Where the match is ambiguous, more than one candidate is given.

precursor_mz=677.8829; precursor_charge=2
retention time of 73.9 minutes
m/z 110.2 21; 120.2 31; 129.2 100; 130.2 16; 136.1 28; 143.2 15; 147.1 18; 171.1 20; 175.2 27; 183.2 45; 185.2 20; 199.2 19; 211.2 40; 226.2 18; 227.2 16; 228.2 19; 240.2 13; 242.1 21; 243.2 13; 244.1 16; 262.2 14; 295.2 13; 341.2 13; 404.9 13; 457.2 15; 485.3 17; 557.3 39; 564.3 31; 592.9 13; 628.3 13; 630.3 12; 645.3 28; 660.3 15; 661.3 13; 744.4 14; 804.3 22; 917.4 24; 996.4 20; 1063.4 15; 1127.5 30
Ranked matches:
1. KVPIISLM(+15.99)HMGL (0.85)
Molecular formula: C61H107N15O15S2
Calculated mass: 1353.7513 Da
Mass error: -0.0 ppm
Share of listed intensity explained: 25%
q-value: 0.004
Explained peaks:
m/z 110.2 21 [immonium H]; 120.2 31 [none]; 129.2 100 [none]; 130.2 16 [none]; 136.1 28 [none]; 143.2 15 [none]; 147.1 18 [none]; 171.1 20 [y2-18]; 175.2 27 [none]; 183.2 45 [none]; 185.2 20 [none]; 199.2 19 [none]; 211.2 40 [b2-17]; 226.2 18 [none]; 227.2 16 [none]; 228.2 19 [b2]; 240.2 13 [none]; 242.1 21 [none]; 243.2 13 [none]; 244.1 16 [none]; 262.2 14 [none]; 295.2 13 [none]; 341.2 13 [none]; 404.9 13 [none]; 457.2 15 [y4]; 485.3 17 [none]; 557.3 39 [none]; 564.3 31 [y10^2+]; 592.9 13 [none]; 628.3 13 [none]; 630.3 12 [none]; 645.3 28 [none]; 660.3 15 [none]; 661.3 13 [none]; 744.4 14 [none]; 804.3 22 [y7]; 917.4 24 [y8]; 996.4 20 [none]; 1063.4 15 [none]; 1127.5 30 [y10]

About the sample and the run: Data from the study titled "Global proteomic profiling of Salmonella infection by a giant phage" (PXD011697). Sample organism: Salmonella phage SPN3US. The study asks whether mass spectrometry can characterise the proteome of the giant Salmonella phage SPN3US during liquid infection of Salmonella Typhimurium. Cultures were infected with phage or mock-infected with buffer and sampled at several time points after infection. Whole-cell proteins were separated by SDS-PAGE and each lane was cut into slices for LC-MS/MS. The sample: material: cells; medium: M9CA medium with glucose. Proteolytic enzyme: trypsin. The peptides were measured on Orbitrap Fusion Lumos. Fragment tolerance: 0.5 m/z.